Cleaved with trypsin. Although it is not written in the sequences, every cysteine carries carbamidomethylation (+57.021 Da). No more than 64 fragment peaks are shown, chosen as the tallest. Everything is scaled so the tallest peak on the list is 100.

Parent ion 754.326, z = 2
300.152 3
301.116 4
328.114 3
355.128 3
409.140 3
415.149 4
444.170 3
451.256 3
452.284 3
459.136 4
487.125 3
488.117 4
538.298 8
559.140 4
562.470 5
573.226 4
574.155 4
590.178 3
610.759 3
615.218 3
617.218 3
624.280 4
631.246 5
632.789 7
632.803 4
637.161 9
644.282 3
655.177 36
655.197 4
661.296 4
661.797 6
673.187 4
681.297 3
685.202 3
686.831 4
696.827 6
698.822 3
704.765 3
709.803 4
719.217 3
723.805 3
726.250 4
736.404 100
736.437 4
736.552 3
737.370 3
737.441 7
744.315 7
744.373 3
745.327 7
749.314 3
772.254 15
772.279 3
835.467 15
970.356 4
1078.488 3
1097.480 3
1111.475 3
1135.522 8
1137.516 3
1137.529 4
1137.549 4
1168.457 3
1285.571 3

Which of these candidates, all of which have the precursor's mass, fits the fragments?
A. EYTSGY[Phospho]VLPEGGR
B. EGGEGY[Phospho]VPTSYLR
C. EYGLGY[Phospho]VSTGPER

EGGEGY[Phospho]VPTSYLR, labeled B. Number of matched b and y ions: 0 for A, 10 for B and 0 for C.

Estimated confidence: 99%
Peaks accounted for: 301.12 GGEG internal, 355.13 b4-H2O, 487.13 GEGY[Phospho] internal, 538.30 y4, 632.79 y10++, 655.18 b6-H2O, 661.30 y11++, 661.80 y11++ isotope, 673.19 b6, 681.30 y12-NH3++, 736.40 y6, 745.33 parent-H2O++, 772.25 b7, 835.47 y7, 970.36 b9, 1078.49 y8, 1135.52 y9